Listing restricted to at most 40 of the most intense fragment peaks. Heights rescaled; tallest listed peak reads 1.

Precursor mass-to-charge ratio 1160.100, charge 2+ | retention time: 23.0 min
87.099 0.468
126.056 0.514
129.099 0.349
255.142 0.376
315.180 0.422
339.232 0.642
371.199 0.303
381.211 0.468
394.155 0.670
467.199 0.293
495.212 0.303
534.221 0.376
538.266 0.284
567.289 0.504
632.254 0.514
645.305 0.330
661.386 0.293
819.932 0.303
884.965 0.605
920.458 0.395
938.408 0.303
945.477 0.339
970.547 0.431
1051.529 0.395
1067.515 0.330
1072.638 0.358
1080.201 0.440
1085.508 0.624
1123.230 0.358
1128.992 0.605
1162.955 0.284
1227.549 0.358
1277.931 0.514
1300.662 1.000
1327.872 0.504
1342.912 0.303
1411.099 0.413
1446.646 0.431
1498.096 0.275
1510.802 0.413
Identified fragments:
129.099  y1-18
381.211  y3
567.289  y4
1051.529  b18^2
1300.662  y11
1510.802  y13
Candidates:
1. SVTTYEKPLPHISLADWYAK: 0.90
Mods: none; Share of listed intensity explained: 18%; Backbone bonds with an ion: 5 of 19; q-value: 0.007; Taxon: Apis mellifera; Precursor neutral mass: 2318.185 Da; Residues whose order the peaks leave open: S1-K7, P8-L9, P10-D16, A19-K20

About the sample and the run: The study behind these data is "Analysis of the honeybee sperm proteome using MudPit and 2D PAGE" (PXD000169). organism=Apis mellifera. Recorded for this sample: material: sperm; time: adult male, 2-3 weeks after emergence; method: MudPIT, strong cation exchange then C18, Agilent QTOF. Cleaved with trypsin.